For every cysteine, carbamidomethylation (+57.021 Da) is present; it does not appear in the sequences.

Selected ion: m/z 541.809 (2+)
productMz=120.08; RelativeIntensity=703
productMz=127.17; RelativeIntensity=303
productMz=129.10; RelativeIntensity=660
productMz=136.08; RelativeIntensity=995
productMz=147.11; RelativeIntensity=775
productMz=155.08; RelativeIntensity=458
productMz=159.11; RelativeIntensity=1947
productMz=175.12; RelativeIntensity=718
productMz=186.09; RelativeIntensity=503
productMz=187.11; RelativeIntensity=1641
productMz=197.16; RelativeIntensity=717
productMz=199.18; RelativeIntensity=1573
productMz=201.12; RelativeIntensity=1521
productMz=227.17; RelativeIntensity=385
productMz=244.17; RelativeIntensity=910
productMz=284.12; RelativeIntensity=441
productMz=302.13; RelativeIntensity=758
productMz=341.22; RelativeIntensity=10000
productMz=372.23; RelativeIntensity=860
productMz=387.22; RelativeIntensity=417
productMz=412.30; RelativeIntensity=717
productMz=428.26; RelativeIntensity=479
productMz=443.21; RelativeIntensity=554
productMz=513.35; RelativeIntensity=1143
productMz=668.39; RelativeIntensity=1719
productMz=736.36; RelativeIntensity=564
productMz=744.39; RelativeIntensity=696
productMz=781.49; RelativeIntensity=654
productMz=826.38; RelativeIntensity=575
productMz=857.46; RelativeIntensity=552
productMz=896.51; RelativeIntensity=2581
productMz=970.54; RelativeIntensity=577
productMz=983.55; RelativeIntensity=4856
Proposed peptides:
  VSDIDVLPPK	0.99
PTMs: none
Bond coverage: 7 of 9
Protein: Large neutral amino acids transporter small subunit 1 (LOC113493331, A0A7E5VFH4)
Protein positions: 4-13
Organism: Trichoplusia ni
Neutral mass: 1081.603 Da
Identified fragments: 341.22 is y3, 983.55 is y9, 896.51 is y8, 159.11 is a2, 668.39 is y6, 187.11 is b2, 244.17 is y2, 147.11 is y1, 302.13 is b3, 129.10 is y1-H2O, 781.49 is y7, 443.21 is int(DIDV), 284.12 is b3-H2O

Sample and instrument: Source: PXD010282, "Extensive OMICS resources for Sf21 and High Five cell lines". Species in the dataset: Spodoptera frugiperda and Trichoplusia ni. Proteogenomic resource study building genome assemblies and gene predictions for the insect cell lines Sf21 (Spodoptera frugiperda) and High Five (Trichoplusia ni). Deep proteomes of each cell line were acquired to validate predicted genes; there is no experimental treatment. Sample details: strain: High Five; material: cells; extract: tryptic peptides, high pH reversed-phase prefractionated; method: MaxQuant Andromeda peak list, HCD FTMS. Proteins were subjected to digestion with trypsin. The software merged each recognised isotope cluster into one peak at charge 1.